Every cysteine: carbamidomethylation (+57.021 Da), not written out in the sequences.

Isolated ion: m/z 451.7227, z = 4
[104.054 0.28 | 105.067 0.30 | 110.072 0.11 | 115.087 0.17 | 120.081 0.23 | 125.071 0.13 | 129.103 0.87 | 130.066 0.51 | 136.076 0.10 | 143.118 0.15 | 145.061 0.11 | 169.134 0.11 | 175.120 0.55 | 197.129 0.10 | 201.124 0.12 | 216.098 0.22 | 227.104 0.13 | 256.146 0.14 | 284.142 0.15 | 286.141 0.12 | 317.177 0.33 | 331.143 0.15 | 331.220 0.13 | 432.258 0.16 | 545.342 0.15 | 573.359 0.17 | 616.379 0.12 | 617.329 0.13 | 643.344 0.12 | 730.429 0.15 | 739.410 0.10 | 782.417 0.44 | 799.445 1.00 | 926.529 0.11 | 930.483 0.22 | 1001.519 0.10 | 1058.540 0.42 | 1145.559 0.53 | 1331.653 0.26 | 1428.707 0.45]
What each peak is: 175.120 is y1, 331.220 is y2, 799.445 is y6, 930.483 is y7, 1001.519 is y8, 1058.540 is y9, 1331.653 is y11, 1428.707 is y12, 782.417 is y6-NH3, 145.061 is internal-SG, 216.098 is internal-SGA, 227.104 is internal-PE, 331.143 is internal-WSG, 104.054 is imm(M)
ID: SCKPWSGAMPEIERR
Certainty: 99%
PTMs: only the fixed ones; Chemical formula: C76H122N24O23S2; Mass error: +3.4 ppm; Share of listed intensity explained: 45%; Bond coverage: 8 of 14; Precursor neutral mass: 1802.862 Da; Residues whose order the peaks leave open: S1-K3, W5-S6, P10-E13

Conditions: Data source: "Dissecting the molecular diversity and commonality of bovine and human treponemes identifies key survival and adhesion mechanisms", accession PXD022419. Sample conditions: material: cell pellet. Protease: trypsin. Tandem mass spectra were obtained on Q Exactive.